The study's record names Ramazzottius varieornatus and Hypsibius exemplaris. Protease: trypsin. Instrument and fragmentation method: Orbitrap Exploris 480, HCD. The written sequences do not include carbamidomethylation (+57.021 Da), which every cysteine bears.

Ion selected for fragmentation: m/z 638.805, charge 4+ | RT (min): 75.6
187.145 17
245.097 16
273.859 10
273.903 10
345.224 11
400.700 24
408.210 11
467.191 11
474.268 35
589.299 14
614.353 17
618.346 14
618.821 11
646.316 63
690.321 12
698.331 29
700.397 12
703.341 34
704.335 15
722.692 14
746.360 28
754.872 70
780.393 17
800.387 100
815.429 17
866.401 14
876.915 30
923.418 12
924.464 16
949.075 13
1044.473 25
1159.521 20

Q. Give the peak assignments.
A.
m/z 800.387: y8
m/z 754.872: b13^2
m/z 646.316: y6
m/z 474.268: y4
m/z 703.341: y7
m/z 876.915: b15^2
m/z 698.331: b12^2
m/z 746.360: b13-NH3^2
m/z 1044.473: y10
m/z 400.700: y8^2
m/z 1159.521: b10
m/z 815.429: b7
m/z 187.145: a2
m/z 245.097: PM(ox) internal
m/z 589.299: y5
m/z 700.397: b6
m/z 467.191: DDVH internal
m/z 408.210: b7^2
m/z 345.224: y3

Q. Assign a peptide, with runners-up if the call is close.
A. TLRDLTDNDDVHIPM(ox)PGGDEGLR
Confidence: 99%
Could also be: nothing close

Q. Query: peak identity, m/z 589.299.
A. For m/z 589.299, the assignment is y5: the last 5 residues (DEGLR), charge 1+.

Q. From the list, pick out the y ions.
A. y3, y4, y5, y6, y7, y8 and y10.

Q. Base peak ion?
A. The ion y8 gives the peak at m/z 800.387; it corresponds to the last 8 residues (PGGDEGLR), charge 1+.

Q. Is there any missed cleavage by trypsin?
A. 1, namely after R3.